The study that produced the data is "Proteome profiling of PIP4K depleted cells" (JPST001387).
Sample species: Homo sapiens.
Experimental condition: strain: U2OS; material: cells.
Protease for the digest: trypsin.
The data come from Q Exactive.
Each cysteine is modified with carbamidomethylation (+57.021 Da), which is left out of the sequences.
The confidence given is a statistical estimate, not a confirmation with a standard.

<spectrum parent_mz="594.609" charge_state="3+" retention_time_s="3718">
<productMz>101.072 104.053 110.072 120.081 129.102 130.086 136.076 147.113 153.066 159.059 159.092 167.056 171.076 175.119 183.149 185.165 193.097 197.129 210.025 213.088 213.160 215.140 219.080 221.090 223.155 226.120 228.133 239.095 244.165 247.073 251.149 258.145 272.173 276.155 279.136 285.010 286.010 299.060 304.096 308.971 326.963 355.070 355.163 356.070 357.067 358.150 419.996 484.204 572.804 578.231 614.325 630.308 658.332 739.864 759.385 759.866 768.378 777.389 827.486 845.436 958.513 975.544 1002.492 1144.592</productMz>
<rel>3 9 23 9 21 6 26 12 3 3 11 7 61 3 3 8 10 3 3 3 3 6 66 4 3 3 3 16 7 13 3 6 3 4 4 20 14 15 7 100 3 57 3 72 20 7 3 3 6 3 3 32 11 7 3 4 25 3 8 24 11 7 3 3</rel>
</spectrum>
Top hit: DMGYGNWISKPQEEK - near certain
Mods: none
Source protein: Double-stranded RNA-specific adenosine deaminase (ADAR, P55265)
Species: Homo sapiens
Fragment ions: 101.07 [immonium Q] | 104.05 [immonium M] | 129.10 [y1-H2O+] | 130.09 [y1-NH3+] | 136.08 [immonium Y] | 147.11 [y1+] | 159.09 [immonium W] | 219.08 [a2+] | 247.07 [b2+] | 258.15 [y2-H2O+] | 276.16 [y2+] | 304.10 [b3+] | 355.16 [internal PQE] | 358.15 [internal GNW] | 484.20 [internal PQEE] | 572.80 [y9++] | 630.31 [y5+] | 658.33 [y11++] | 739.86 [y12++] | 759.39 [y13-H2O++] | 759.87 [y13-NH3++] | 768.38 [y13++] | 845.44 [y7+] | 958.51 [y8+] | 1144.59 [y9+]